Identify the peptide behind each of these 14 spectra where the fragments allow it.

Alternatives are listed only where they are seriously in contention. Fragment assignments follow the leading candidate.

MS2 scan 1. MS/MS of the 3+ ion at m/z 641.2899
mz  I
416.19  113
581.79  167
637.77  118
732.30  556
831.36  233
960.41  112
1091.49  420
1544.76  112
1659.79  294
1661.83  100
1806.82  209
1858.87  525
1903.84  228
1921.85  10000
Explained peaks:
m/z 416.19: y7++
m/z 732.30: y6
m/z 831.36: y7
m/z 960.41: y8
m/z 1091.49: b8
m/z 1544.76: y12
m/z 1659.79: y13
m/z 1806.82: y14
m/z 1921.85: precursor
Proposed sequence: DM[Oxidation]DELKK[hydroxyisobutyryl]EVSMDDHK
ID confidence: 0.20
Close rivals: DM[Oxidation]DELK[hydroxyisobutyryl]KEVSMDDHK (prob. 0.15); another sequence or form (prob. 0.65)
These differ only in where the modification sits.

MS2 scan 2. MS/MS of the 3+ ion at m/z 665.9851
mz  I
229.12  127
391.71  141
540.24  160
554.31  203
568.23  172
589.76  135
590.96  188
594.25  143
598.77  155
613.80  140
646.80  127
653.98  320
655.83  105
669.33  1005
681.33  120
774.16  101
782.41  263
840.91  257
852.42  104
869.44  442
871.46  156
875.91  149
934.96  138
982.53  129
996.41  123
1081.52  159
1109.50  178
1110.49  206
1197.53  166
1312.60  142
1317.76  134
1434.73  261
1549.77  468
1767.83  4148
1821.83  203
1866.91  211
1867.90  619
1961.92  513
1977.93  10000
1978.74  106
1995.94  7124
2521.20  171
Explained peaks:
m/z 229.12: b2
m/z 391.71: y6++
m/z 554.31: y4
m/z 598.77: b10-H2O++
m/z 669.33: y5
m/z 782.41: y6
m/z 840.91: y13++
m/z 852.42: y7-NH3
m/z 869.44: y7
m/z 875.91: y14-NH3++
m/z 982.53: y8
m/z 996.41: b8-H2O
m/z 1109.50: b9-H2O
m/z 1110.49: b9-NH3
m/z 1197.53: b10-NH3
m/z 1434.73: y11
m/z 1549.77: y12
m/z 1767.83: y14
m/z 1821.83: b15
m/z 1866.91: y15
m/z 1995.94: precursor
Proposed sequence: EVSMDDHK[Lactyl]LSLDELHR
ID confidence: 0.80
Close rivals: another sequence or form (prob. 0.20)

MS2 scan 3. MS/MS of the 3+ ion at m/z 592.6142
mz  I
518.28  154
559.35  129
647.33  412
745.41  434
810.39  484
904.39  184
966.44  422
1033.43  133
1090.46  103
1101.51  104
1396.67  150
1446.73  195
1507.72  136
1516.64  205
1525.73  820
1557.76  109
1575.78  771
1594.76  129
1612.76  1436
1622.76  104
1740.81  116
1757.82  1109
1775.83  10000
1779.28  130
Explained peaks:
m/z 518.28: y4
m/z 647.33: y5
m/z 810.39: y6
m/z 966.44: b7
m/z 1396.67: y10
m/z 1507.72: y11-H2O
m/z 1516.64: b11
m/z 1525.73: y11
m/z 1594.76: y12-H2O
m/z 1612.76: y12
m/z 1775.83: precursor
Proposed sequence: YSEKEDK[hydroxyisobutyryl]YEEEIK
ID confidence: 0.75
Close rivals: YSEK[hydroxyisobutyryl]EDKYEEEIK (prob. 0.10)
These differ only in where the modification sits.

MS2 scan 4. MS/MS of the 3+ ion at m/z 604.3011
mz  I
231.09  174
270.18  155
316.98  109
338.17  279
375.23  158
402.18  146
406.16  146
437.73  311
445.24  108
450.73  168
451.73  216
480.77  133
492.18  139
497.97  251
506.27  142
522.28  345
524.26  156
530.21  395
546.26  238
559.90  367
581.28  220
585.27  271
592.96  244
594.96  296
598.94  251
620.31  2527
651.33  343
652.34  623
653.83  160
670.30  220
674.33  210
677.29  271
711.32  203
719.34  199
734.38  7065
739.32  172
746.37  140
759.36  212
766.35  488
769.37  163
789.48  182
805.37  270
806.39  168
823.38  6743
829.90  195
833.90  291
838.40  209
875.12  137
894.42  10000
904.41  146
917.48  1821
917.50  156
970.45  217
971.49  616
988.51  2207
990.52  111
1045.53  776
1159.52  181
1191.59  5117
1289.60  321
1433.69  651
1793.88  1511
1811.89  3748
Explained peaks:
m/z 375.23: y3
m/z 450.73: b7-NH3++
m/z 506.27: b4
m/z 522.28: y4
m/z 620.31: b5
m/z 651.33: y5
m/z 670.30: internal PK[Lactyl]AGDE
m/z 759.36: b13-H2O++
m/z 766.35: y6
m/z 805.37: y7-H2O
m/z 823.38: y7
m/z 894.42: y8
m/z 917.48: b7
m/z 971.49: b8-NH3
m/z 988.51: b8
m/z 1045.53: b9
m/z 1191.59: y10
m/z 1289.60: b11
Proposed sequence: KFTENPK[Lactyl]AGDEFVEK
ID confidence: 0.90

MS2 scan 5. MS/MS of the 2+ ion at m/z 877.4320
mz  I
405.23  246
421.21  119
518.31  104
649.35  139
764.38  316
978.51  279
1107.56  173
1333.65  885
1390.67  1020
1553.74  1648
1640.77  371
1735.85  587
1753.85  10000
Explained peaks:
m/z 405.23: y3
m/z 421.21: b4
m/z 518.31: y4
m/z 649.35: y5
m/z 764.38: y6
m/z 978.51: y7
m/z 1107.56: y8
m/z 1333.65: y10
m/z 1390.67: y11
m/z 1553.74: y12
m/z 1640.77: y13
m/z 1753.85: precursor
Proposed sequence: LSYGPEEK[hydroxyisobutyryl]DMIVMR
ID confidence: 0.90

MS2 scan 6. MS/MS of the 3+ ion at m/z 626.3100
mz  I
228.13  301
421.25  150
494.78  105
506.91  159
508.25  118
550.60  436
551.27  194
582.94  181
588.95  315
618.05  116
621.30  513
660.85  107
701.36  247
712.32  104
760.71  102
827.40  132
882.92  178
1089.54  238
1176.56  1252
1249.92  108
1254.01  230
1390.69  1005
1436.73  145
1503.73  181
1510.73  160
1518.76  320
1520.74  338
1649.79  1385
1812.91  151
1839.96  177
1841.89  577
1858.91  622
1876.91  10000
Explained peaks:
m/z 228.13: b2
m/z 421.25: y3
m/z 550.60: y13+++
m/z 701.36: b5
m/z 1089.54: y9
m/z 1176.56: y10
m/z 1390.69: y11
m/z 1518.76: y12
m/z 1649.79: y13
m/z 1876.91: precursor
Proposed sequence: LNMQK[hydroxyisobutyryl]SM[Oxidation]QNHAAVFR
ID confidence: 0.40
Close rivals: another sequence or form (prob. 0.60)

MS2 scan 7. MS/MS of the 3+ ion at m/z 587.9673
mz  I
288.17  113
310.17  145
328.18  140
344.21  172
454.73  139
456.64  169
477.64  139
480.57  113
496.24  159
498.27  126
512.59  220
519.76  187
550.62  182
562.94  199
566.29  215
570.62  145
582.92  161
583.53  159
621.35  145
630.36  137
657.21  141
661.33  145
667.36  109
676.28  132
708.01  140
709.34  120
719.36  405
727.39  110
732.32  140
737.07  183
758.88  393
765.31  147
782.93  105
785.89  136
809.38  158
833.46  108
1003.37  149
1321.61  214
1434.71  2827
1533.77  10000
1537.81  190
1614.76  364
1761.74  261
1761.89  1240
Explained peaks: none
Proposed sequence: not identified

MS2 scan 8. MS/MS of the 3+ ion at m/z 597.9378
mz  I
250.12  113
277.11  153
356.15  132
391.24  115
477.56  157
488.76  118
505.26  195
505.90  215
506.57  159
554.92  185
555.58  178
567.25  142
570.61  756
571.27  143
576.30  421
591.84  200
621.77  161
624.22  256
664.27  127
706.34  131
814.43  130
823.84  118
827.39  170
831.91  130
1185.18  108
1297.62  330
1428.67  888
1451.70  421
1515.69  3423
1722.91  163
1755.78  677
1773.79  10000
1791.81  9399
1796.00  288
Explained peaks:
m/z 277.11: b2
m/z 505.26: y4
m/z 505.90: y11+++
m/z 554.92: y12+++
m/z 624.22: b5-H2O
m/z 706.34: y10-NH3++
m/z 1297.62: y9
m/z 1428.67: y10
m/z 1451.70: y11-CH4SO
m/z 1515.69: y11
m/z 1791.81: precursor
Proposed sequence: EFSMM[Oxidation]FK[hydroxyisobutyryl]HFDKDK
ID confidence: 0.25
Close rivals: another sequence or form (prob. 0.75)

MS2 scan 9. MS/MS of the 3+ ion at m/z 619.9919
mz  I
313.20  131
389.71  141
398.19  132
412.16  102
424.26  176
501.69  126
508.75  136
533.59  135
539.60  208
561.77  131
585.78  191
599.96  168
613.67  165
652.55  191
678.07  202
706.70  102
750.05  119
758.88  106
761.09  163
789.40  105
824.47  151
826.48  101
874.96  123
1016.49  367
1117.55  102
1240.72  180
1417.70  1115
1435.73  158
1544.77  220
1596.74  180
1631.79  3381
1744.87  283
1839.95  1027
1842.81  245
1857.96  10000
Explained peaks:
m/z 424.26: b4-H2O
m/z 508.75: y9++
m/z 824.47: b6-H2O
m/z 1016.49: y9
m/z 1544.77: y12
m/z 1631.79: y13
m/z 1744.87: y14
m/z 1857.96: precursor
Proposed sequence: ILSQWK[hydroxyisobutyryl]PEDSKDPTK
ID confidence: 0.40
Close rivals: another sequence or form (prob. 0.60)

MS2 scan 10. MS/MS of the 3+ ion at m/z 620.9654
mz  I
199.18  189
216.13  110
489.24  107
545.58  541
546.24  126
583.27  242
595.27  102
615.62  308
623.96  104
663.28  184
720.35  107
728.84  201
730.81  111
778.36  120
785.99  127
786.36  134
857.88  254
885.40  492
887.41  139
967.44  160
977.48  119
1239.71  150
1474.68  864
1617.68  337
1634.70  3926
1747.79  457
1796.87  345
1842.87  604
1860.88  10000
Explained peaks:
m/z 199.18: a2
m/z 545.58: y12+++
m/z 663.28: b5
m/z 728.84: y11-H2O++
m/z 857.88: b13++
m/z 885.40: y7
m/z 967.44: y8-NH3
m/z 1474.68: y11
m/z 1617.68: y12-NH3
m/z 1634.70: y12
m/z 1747.79: y13
m/z 1860.88: precursor
Proposed sequence: LIC[Carbamidomethyl]EM[Oxidation]K[hydroxyisobutyryl]VEEQHTNK
ID confidence: 0.40
Close rivals: another sequence or form (prob. 0.60)

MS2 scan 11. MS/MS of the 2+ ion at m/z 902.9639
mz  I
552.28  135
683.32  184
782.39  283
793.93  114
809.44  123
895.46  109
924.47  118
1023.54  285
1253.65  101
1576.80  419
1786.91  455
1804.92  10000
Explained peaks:
m/z 552.28: b4
m/z 683.32: b5
m/z 782.39: b6
m/z 809.44: y7
m/z 924.47: y8
m/z 1023.54: y9
m/z 1253.65: y11
m/z 1576.80: y13
m/z 1804.92: precursor
Proposed sequence: EVHK[Carboxymethyl]MVVDSAYEVIK
ID confidence: 0.40
Close rivals: another sequence or form (prob. 0.60)

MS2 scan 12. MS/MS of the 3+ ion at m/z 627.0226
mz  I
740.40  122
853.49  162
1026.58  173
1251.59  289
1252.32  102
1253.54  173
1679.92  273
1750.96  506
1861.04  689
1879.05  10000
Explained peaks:
m/z 740.40: y6
m/z 853.49: y7
m/z 1026.58: b9
m/z 1679.92: y14
m/z 1750.96: y15
m/z 1879.05: precursor
Proposed sequence: KAFGK[hydroxyisobutyryl]TVAHIQTVQHK
ID confidence: 0.30
Close rivals: another sequence or form (prob. 0.70)

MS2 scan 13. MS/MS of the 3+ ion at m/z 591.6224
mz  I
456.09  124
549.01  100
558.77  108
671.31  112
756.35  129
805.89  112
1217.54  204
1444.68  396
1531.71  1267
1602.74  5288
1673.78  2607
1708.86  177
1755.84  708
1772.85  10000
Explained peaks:
m/z 1217.54: y9
m/z 1444.68: y11
m/z 1531.71: y12
m/z 1602.74: y13
m/z 1673.78: y14
m/z 1772.85: precursor
Proposed sequence: VAASNIVQM[Oxidation]K[hydroxyisobutyryl]DDHDK
ID confidence: 0.35
Close rivals: another sequence or form (prob. 0.65)

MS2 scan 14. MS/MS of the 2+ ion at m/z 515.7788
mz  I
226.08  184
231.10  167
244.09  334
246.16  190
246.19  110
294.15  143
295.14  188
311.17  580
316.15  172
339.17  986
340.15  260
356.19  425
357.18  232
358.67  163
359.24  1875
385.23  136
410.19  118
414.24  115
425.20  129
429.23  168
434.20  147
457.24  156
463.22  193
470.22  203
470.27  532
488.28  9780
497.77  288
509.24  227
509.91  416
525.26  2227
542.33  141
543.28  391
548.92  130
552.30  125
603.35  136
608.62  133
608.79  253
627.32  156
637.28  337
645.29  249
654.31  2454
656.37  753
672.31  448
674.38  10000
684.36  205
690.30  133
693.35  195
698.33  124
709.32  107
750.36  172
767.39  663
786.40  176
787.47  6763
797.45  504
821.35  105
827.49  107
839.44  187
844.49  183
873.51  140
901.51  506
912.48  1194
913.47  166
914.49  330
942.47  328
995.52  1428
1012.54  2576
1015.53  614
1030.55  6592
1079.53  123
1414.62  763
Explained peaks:
m/z 226.08: b2-H2O
m/z 244.09: b2
m/z 246.16: y2
m/z 339.17: b3-H2O
m/z 340.15: b3-NH3
m/z 357.18: b3
m/z 359.24: y3
m/z 385.23: y6-H2O++
m/z 429.23: internal LK[Carboxymethyl]E
m/z 470.27: y4-H2O
m/z 488.28: y4
m/z 525.26: b4-H2O
m/z 543.28: b4
m/z 654.31: b5-H2O
m/z 656.37: y5-H2O
m/z 672.31: b5
m/z 674.38: y5
m/z 767.39: b6-H2O
m/z 787.47: y6
m/z 901.51: y7
m/z 1030.55: precursor
Proposed sequence: ENLK[Carboxymethyl]EIAR
ID confidence: 0.75
Close rivals: another sequence or form (prob. 0.25)

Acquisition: The material is from Mus musculus. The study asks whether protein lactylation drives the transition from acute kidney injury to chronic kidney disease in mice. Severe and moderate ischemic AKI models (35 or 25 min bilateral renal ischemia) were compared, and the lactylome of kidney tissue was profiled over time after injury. Proteins were digested with trypsin. Spectrometer: timsTOF Pro. Fragment peaks have been charge-reduced to 1+ wherever their charge could be determined.